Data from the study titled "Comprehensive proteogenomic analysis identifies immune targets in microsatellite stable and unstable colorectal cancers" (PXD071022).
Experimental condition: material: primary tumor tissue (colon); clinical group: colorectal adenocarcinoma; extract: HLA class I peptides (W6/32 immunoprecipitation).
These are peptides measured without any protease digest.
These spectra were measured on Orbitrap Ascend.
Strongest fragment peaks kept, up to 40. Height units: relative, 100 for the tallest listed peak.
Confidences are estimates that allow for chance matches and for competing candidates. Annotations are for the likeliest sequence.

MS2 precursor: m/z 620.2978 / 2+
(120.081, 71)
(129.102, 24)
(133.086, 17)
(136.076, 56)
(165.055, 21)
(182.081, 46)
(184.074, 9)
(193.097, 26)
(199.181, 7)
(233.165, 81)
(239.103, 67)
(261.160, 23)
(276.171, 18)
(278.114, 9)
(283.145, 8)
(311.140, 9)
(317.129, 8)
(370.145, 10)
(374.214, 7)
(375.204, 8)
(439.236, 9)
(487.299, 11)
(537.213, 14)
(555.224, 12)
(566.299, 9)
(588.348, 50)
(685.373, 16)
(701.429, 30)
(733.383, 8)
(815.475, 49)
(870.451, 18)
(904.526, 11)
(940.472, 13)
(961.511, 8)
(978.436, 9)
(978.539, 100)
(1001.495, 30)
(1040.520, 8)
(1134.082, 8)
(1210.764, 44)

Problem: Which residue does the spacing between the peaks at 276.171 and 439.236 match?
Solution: A residue mass of 163.063, that of tyrosine (Y), matches the observed gap of 163.065.

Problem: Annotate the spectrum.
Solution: 182.081 y1 +Y, 239.103 y2 +G, 370.145 y3 +M, 555.224 y5 +QG, 276.171 b2 +FK, 439.236 b3 +Y, 685.373 b5 +FV, 870.451 b7 +QG, 1001.495 b8 +M, 317.129 internal QGM, 375.204 internal FVQ, 120.081 imm. F, 136.076 imm. Y

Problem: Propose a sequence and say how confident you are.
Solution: FKYFVQGMGY
ID confidence: near certain, 99%
Another precursor seems to contribute: FLYNLTLQRA/2 at m/z 619.85, with 261.160 b2, 374.214 y3, 487.299 y4, 588.348 y5, 701.429 y6, 815.475 y7, 978.539 y8